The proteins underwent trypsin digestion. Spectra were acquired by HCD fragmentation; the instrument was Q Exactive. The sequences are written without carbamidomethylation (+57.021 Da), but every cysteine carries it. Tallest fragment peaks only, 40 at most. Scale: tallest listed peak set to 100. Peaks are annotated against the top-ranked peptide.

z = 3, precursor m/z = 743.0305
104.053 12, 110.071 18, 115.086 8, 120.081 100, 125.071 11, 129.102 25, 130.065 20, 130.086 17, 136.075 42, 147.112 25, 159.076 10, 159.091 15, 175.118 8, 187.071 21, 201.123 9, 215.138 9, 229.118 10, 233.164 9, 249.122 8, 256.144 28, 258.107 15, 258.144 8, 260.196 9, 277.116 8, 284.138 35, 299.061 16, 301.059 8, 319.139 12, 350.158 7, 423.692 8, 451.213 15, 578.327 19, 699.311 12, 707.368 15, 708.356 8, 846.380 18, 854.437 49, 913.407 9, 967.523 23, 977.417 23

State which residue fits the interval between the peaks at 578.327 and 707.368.
The gap equals 129.041 and corresponds to glutamate (E), which has a residue mass of 129.043.

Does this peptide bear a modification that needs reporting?
Modified: yes (oxidation on M3).

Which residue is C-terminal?
Lysine (K).

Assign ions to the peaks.
y1	147.112
y2	260.196
y5	578.327
y6	707.368
y7	854.437
y8	967.523
b2	229.118
b6	699.311
b6^2+	350.158
b7	846.380
b7^2+	423.692
b8	977.417
y1-18	129.102
y1-17	130.086
a2	201.123
FE-28 internal	249.122
PW-28 internal	256.144
FE internal	277.116
PW internal	284.138
NGF internal	319.139
imm M	104.053
imm H	110.071
imm F	120.081
imm W	159.091

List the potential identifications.
1) IDM[+15.9949]VSHFMPWIFENGFLK, probability 99%

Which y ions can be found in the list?
y1, y2, y5, y6, y7 and y8.